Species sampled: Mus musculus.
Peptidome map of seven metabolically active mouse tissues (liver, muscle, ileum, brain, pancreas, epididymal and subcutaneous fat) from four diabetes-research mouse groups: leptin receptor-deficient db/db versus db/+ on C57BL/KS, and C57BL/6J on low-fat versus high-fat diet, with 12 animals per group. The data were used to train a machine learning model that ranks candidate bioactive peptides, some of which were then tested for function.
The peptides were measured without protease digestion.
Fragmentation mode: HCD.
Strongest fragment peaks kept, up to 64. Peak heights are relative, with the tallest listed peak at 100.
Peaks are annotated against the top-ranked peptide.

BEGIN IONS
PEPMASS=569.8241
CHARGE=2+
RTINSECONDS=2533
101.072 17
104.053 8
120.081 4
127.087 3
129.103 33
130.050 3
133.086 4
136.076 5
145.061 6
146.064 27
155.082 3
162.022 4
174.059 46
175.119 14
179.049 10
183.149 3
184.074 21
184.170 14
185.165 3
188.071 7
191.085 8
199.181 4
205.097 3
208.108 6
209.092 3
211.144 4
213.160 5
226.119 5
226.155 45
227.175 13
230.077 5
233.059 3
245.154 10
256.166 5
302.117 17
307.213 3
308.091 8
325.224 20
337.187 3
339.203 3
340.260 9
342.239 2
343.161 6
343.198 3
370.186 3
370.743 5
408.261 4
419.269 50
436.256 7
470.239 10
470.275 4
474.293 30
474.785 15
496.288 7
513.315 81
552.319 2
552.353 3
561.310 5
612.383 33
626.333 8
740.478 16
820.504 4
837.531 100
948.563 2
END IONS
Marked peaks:
ion	m/z
y1	175.12
y4	513.32
y5	612.38
y6	740.48
y6^2+	370.74
y7	837.53
y7^2+	419.27
b1	174.06
b2	302.12
b5	626.33
y4-NH3	496.29
y7-NH3	820.50
y8-NH3	948.56
y8-NH3^2+	474.79
a1	146.06
prec-NH3^2+	561.31
internal-QP	226.12
internal-PK	226.16
internal-PKV	325.22
internal-PQL	339.20
Imm-Q	101.07
Imm-M	104.05
Proposed sequence: [+42.0106]-MQPKVPQLR [0.99]
Modified residues: acetylation on the N-terminus; Elemental formula: C50H87N15O13S; Error: +0.7 ppm; Bonds covered: 6 of 8; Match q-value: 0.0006; Protein's organism: Mus musculus; Order not fixed by the main ion series: P6-L8